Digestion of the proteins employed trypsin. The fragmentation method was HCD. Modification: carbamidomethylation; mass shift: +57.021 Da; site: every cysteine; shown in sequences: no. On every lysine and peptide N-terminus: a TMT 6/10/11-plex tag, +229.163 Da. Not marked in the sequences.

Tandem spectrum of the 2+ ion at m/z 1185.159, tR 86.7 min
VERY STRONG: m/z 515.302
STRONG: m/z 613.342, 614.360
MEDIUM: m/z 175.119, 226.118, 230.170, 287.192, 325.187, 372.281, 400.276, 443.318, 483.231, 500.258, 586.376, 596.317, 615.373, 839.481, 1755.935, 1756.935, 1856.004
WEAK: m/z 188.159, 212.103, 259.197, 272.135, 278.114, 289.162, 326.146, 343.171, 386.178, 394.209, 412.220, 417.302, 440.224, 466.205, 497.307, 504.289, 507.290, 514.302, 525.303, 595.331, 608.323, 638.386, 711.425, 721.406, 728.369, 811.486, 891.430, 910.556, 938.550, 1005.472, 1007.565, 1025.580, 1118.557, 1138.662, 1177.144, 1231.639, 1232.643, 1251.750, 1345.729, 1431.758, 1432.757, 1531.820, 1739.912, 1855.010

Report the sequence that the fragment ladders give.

The precursor at m/z 1185.159 with charge 2+ has a neutral mass of 2368.303 Da.

y ladder, read from the C-terminal end, beginning with water plus a proton (19.018):
y1 175.119: +156.101 = R
y2 289.162: +114.043 = N
y4 500.258: +211.096 = a gap that could be N + P
y5 613.342: +113.084 = L/I
y6 728.369: +115.027 = D
y7 891.430: +163.061 = Y
y8 1005.472: +114.042 = N
y9 1118.557: +113.085 = L/I
y10 1231.639: +113.082 = L/I
y12 1431.758: +200.119 = a gap that could be L/I + S, or T + V
y(n) 1755.935: +324.177 = residues not identified by this step
y(n) 1855.010: +99.075 = V
Interval from the last y ion to the full peptide (MH+): 514.30 = a gap that could be E + R, or V + W, after taking off the terminal +229.16

From a start of one proton (1.007), the b ions read from the N-terminal end:
b1 287.192: +286.185 = G with the terminal +229.16
b2 400.276: +113.084 = L/I
b3 515.302: +115.026 = D
b5 711.425: +196.123 = a gap that could be P + V
b6 839.481: +128.056 = Q
b7 938.550: +99.069 = V
b8 1025.580: +87.030 = S
b9 1138.662: +113.082 = L/I
b10 1251.750: +113.088 = L/I

From b 711.425, y 1755.935 and the neutral mass: 97.04 = P

So far the sequence reads GLDVPQVSLLLNYDL(211.096 Da)NR, with masses in place of the unread parts. Mass does not tell L from I, so L stands for either.

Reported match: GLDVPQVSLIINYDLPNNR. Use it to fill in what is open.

211.096 Da is PN, whose residues add up to 211.096.
Total: 2368.295 Da calculated, 2368.303 Da from the precursor.

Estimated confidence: 99%
Peaks accounted for: 175.119 is y1 | 212.103 is internal PN | 226.118 is internal PQ | 230.170 is whole tag | 259.197 is a1 | 272.135 is y2-NH3 | 278.114 is internal NY | 287.192 is b1 | 289.162 is y2 | 325.187 is internal VPQ | 326.146 is internal PNN | 372.281 is a2 | 386.178 is y3-NH3 | 400.276 is b2 | 412.220 is internal PQVS | 483.231 is y4-NH3 | 500.258 is y4 | 515.302 is b3 | 525.303 is internal PQVSL | 596.317 is y5-NH3 | 613.342 is y5 | 638.386 is internal PQVSLI | 711.425 is b5 | 728.369 is y6 | 811.486 is a6 | 839.481 is b6 | 891.430 is y7 | 910.556 is a7 | 938.550 is b7 | 1005.472 is y8 | 1007.565 is b8-H2O | 1025.580 is b8 | 1118.557 is y9 | 1138.662 is b9 | 1231.639 is y10 | 1232.643 is y10 isotope | 1251.750 is b10 | 1431.758 is y12 | 1432.757 is y12 isotope | 1755.935 is y15 | 1855.010 is y16